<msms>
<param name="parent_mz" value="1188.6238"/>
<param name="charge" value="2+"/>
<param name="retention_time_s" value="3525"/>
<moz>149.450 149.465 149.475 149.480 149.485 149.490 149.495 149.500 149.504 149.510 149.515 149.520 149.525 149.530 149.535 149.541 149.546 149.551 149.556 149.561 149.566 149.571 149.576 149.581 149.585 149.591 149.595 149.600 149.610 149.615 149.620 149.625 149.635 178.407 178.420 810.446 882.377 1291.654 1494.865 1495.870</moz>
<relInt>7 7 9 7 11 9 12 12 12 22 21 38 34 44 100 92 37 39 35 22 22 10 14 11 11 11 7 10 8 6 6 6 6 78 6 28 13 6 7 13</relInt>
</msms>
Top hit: (tmtpro)-EC(cam)C(cam)QPVLVYIPPQAELR
Probability correct: 0.60
Could also be: nothing close
Neutral mass: 2375.233 Da
Fragment matches:
ion	m/z
y7	810.446
b4	882.377
y13	1494.865

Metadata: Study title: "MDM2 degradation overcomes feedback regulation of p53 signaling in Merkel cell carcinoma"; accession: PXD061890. The material is from Homo sapiens. The protease here was trypsin. Note that the data were acquired on Orbitrap Fusion Lumos with HCD fragmentation.